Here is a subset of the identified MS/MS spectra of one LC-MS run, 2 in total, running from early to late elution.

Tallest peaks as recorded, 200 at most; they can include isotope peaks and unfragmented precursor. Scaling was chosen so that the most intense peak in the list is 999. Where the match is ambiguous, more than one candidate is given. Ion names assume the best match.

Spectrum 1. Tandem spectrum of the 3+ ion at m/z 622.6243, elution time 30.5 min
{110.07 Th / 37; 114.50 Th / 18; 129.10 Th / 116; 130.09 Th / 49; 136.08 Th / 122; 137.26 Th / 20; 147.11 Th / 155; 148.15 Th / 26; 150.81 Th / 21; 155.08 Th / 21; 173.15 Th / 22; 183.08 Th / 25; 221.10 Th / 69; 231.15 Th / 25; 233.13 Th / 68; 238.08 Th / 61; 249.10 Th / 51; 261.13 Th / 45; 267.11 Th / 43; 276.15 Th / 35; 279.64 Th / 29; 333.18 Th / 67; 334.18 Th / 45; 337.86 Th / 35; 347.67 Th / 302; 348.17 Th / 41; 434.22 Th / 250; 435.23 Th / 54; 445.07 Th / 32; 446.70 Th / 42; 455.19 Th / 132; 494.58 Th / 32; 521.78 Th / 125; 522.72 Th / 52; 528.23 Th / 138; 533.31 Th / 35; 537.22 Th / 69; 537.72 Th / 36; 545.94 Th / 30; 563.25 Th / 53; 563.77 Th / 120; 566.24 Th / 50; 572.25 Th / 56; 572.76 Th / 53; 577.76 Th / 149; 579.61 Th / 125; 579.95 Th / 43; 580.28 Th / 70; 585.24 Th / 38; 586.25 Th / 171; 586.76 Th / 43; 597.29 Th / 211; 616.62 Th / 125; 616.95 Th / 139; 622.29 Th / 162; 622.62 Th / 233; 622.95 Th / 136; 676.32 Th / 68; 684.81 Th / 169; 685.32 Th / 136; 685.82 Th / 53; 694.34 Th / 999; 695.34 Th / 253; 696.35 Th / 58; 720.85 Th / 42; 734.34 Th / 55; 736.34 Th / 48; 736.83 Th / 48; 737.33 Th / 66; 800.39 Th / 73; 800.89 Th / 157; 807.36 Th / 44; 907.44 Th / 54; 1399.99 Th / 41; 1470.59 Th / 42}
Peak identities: 110.07 immonium H, 129.10 y1-H2O, 130.09 y1-NH3, 136.08 immonium Y, 147.11 y1, 233.13 int(PY-CO), 249.10 b2-H2O, 261.13 int(PY), 267.11 b2, 276.15 y2, 333.18 y3, 347.67 y6²⁺, 348.17 y6²⁺+i, 434.22 y4, 435.23 y4+i, 446.70 b7-H2O²⁺, 528.23 b8-H2O²⁺, 577.76 b9-H2O²⁺, 579.61 y14³⁺, 579.95 y14³⁺+i, 580.28 y14³⁺+2i, 597.29 y5, 616.62 precursor-H2O³⁺, 616.95 precursor-H2O³⁺+i, 676.32 y6-H2O, 694.34 y6, 695.34 y6+i, 696.35 y6+2i, 736.34 y12²⁺, 736.83 y12²⁺+i, 800.39 y13²⁺
Peptide: EHKDREDYVPYTGEK
Estimated confidence: 99%
Not ruled out: none in contention
Precursor error: -4.3 ppm
Order taken from the database: D4-V9

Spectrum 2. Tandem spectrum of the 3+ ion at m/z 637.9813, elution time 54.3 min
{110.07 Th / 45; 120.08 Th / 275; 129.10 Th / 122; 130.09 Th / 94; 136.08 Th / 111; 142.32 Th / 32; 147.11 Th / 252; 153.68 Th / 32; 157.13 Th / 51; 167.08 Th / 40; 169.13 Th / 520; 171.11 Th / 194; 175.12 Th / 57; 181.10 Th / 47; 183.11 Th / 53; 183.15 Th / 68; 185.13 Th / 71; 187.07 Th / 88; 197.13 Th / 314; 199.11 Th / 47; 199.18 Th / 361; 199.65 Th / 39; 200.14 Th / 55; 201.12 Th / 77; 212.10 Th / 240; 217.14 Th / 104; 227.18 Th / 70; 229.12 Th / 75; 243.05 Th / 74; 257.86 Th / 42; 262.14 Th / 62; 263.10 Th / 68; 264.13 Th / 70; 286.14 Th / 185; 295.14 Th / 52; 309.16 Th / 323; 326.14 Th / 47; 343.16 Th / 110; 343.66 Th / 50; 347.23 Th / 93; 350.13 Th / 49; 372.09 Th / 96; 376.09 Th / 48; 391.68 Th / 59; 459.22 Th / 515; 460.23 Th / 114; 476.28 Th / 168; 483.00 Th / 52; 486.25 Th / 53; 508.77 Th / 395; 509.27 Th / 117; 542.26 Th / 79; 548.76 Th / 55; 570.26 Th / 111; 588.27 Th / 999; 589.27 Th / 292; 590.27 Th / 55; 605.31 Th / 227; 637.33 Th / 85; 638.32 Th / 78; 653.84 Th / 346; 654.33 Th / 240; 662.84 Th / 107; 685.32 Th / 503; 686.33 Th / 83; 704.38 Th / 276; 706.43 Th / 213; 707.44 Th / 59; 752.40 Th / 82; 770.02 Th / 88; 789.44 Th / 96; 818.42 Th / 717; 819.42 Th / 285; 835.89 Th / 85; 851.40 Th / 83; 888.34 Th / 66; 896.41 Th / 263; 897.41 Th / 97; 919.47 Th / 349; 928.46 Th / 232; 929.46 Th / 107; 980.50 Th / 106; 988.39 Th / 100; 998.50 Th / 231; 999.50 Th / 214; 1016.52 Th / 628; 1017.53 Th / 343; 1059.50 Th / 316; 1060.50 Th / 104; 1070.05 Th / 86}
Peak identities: 120.08 immonium F, 129.10 y1-H2O, 130.09 y1-NH3, 147.11 y1, 169.13 a2, 171.11 int(PT-CO), 181.10 int(PT-H2O), 183.11 int(SL-H2O), 197.13 b2, 199.11 int(PT), 201.12 int(SL), 212.10 int(PN), 229.12 int(VE), 263.10 int(FD), 309.16 int(PPN), 343.16 int(NVE), 347.23 y3, 459.22 b4, 460.23 b4+i, 476.28 y4, 508.77 y9²⁺, 509.27 y9²⁺+i, 570.26 b5-H2O, 588.27 b5, 589.27 b5+i, 590.27 b5+2i, 605.31 y5, 653.84 y12-H2O²⁺, 654.33 y12-NH3²⁺, 662.84 y12²⁺, 685.32 b6, 704.38 y6, 818.42 y7, 819.42 y7+i, 896.41 b8, 897.41 b8+i, 919.47 y8, 998.50 y9-H2O, 999.50 y9-H2O+i, 1016.52 y9, 1017.53 y9+i
Peptide: PVFDEPPNPTNVEESLK
Estimated confidence: 99%
Not ruled out: none in contention
Precursor error: -2.1 ppm
Order taken from the database: P1-V2, F3-D4, P7-N8, S15-L16

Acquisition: Species of origin: Homo sapiens. The data were collected using HCD fragmentation.